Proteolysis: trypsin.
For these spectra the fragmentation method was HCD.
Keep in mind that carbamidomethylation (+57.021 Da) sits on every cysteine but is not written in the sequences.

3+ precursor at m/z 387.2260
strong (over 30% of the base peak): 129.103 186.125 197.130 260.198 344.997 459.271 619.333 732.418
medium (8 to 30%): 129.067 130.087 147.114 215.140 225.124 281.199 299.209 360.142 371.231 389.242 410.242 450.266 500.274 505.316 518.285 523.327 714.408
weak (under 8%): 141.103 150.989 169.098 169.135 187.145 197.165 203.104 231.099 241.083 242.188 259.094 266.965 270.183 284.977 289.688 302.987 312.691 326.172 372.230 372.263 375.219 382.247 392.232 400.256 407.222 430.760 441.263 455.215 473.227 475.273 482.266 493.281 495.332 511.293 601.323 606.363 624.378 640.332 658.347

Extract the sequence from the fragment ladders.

Given a precursor m/z of 387.2260 and a charge of 3+, the neutral mass equals 1158.656 Da.

Here is the y series, read from the C-terminus and starting from water plus a proton (19.018):
y1 147.114: +128.096 = K
y2 260.198: +113.084 = L/I
y3 389.242: +129.044 = E
y4 518.285: +129.043 = E
y5 619.333: +101.048 = T
y6 732.418: +113.085 = L/I
Remaining mass between the last y ion and MH+: 427.25 = a gap (residues unknown)

Putting the steps together: {427.25}LTEELK. This is not a full sequence. Any L could be I.

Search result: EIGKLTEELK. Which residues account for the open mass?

EIGK accounts for the 427.25 gap (calc. 427.243).
The peptide's calculated mass is 1158.650 Da.

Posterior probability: 0.99
Interpreted peaks:
y1-H2O 129.10
y1-NH3 130.09
y1 147.11
internal-GK 186.13
internal-TE-CO 203.10
a2 215.14
b2-H2O 225.12
internal-TE 231.10
internal-EE-H2O 241.08
y2-H2O 242.19
internal-EE 259.09
y2 260.20
internal-IGK 299.21
b6-H2O++ 312.69
internal-TEE 360.14
y3-H2O 371.23
y3 389.24
internal-GKLT 400.26
b4-H2O 410.24
y7++ 430.76
y8-H2O++ 450.27
y8++ 459.27
internal-LTEE 473.23
y4-H2O 500.27
y4 518.29
b5-H2O 523.33
y5-H2O 601.32
y5 619.33
b6-H2O 624.38
y6-H2O 714.41
y6 732.42